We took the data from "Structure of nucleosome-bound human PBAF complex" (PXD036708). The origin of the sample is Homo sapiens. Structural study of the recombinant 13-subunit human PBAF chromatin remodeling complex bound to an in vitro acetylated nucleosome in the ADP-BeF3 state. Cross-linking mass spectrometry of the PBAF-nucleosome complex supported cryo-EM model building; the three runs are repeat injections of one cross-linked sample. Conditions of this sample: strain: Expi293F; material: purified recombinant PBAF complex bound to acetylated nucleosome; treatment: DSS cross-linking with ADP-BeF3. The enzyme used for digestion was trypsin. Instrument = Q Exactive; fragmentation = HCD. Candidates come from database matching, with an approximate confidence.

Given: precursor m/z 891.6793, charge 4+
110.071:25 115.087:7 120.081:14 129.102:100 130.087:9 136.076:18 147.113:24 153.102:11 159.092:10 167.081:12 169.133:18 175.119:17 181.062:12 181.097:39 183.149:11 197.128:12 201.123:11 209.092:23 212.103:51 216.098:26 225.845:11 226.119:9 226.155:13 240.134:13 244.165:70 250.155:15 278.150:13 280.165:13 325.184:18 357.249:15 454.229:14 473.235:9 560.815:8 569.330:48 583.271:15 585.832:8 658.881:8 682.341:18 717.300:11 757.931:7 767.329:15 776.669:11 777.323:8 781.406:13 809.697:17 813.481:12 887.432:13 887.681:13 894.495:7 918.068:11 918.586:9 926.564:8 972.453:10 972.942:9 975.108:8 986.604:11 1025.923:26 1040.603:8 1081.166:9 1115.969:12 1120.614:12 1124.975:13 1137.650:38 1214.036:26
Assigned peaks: 129.102: y1-18, 130.087: y1-17, 147.113: y1, 216.098: b2, 226.155: y2-18, 244.165: y2, 278.150: internal-PT(-18.01)P, 280.165: internal-T(-18.01)PV, 357.249: y3, 454.229: internal-PNIE, 473.235: b4, 560.815: y10-17^2, 569.330: y10^2, 583.271: internal-PNIEE, 658.881: y12-17^2, 682.341: internal-PNIEEV, 717.300: b6, 776.669: b20^3, 809.697: b21^3, 813.481: y7, 887.432: precursor-17^4, 887.681: precursor-17^4+i, 926.564: y8, 1025.923: b17^2, 1040.603: y9, 1115.969: b19^2, 1120.614: y10-17, 1137.650: y10, 1214.036: b21^2
Peptide matches:
* SQKEEDEQEDLTKDMEDPT(-18.01)PVPNIEEVVLPK: 25%
Observed mass: 3562.688 Da